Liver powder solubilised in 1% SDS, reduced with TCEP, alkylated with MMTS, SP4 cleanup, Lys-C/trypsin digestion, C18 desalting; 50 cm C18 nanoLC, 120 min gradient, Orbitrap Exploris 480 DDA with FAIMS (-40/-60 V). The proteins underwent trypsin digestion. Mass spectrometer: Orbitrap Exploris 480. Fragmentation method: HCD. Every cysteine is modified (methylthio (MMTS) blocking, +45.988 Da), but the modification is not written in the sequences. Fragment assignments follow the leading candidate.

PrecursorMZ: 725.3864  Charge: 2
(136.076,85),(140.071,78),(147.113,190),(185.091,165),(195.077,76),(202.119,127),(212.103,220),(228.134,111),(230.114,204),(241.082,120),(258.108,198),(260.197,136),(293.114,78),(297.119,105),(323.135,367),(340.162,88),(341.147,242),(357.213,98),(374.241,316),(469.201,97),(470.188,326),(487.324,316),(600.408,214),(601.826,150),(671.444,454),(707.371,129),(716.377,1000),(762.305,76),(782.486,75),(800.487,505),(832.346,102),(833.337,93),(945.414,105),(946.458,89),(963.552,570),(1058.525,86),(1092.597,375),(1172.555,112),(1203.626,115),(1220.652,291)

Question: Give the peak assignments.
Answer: 147.113 y1, 260.197 y2, 374.241 y3, 487.324 y4, 600.408 y5, 671.444 y6, 800.487 y7, 963.552 y8, 1092.597 y9, 1220.652 y10, 230.114 b2, 357.213 y3-NH3, 1203.626 y10-NH3, 601.826 y10-H2O 2+, 212.103 b2-H2O, 340.162 b3-H2O, 341.147 b3-NH3, 469.201 b4-H2O, 470.188 b4-NH3, 832.346 b7-H2O, 833.337 b7-NH3, 1058.525 b9-H2O, 1172.555 b10-H2O, 202.119 a2, 716.377 precursor-H2O 2+, 228.134 internal LN, 258.108 internal QE, 293.114 internal EY, 136.076 immonium Y

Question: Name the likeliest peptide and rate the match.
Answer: QTQEYEALLNIK
Reliability: very high
Competing matches: none